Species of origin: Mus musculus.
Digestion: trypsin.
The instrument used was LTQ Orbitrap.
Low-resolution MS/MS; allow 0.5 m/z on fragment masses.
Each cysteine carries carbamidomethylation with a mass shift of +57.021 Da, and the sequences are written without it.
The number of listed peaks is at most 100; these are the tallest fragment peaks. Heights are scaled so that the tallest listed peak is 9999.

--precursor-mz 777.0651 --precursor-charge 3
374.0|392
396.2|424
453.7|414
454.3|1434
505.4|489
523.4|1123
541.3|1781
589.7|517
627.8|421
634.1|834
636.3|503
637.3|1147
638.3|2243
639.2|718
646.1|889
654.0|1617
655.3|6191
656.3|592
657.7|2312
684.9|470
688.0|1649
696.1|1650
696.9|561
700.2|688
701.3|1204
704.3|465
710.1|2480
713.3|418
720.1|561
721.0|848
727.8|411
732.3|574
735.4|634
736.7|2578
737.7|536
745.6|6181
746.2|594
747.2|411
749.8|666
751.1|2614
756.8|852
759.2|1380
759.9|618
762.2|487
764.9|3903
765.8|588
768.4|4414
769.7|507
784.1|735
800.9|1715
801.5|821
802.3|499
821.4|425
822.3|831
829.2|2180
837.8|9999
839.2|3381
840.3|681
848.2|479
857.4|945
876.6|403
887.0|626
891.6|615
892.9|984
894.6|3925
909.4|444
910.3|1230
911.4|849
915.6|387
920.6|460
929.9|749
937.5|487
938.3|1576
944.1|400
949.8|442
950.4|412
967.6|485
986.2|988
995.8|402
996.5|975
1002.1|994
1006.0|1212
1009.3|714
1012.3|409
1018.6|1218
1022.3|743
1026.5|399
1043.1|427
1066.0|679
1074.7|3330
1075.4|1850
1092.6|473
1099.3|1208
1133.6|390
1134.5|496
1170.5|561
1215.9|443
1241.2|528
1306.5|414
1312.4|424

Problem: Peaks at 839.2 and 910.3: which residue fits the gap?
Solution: The gap equals 71.1 and corresponds to alanine (A), which has a residue mass of 71.0.

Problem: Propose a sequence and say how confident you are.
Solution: DK[Label:13C(6)]APGQLECETAIAALNSCLR[Label:13C(6)], 99%

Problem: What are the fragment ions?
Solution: {"y(3)": 454.3, "y(4)": 541.3, "y(5)": 655.3, "y(6)": 768.4, "y(7)": 839.2, "y(8)": 910.3, "b(10)": 1134.5, "b(12)": 1306.5, "b(13)²⁺": 710.1, "b(14)²⁺": 745.6, "b(16)²⁺": 837.8, "b(17)²⁺": 894.6, "b(18)²⁺": 938.3, "b(19)²⁺": 1018.6, "b(20)²⁺": 1074.7, "y(5)-H2O": 637.3, "y(5)-NH3": 638.3, "y(7)-H2O": 821.4, "y(7)-NH3": 822.3, "b(13)-H2O²⁺": 701.3, "b(12)²⁺ or y(12)-H2O²⁺": 654.0, "y(5)-NH3 M+1": 639.2, "y(5) M+1": 656.3, "y(7) M+1": 840.3, "y(8) M+1": 911.4}

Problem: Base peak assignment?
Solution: Ion: b(16)²⁺. m/z: 837.8. Corresponds to the first 16 residues (DKAPGQLECETAIAAL), charge 2+.

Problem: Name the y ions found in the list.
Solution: y3, y4, y5, y6, y7 and y8.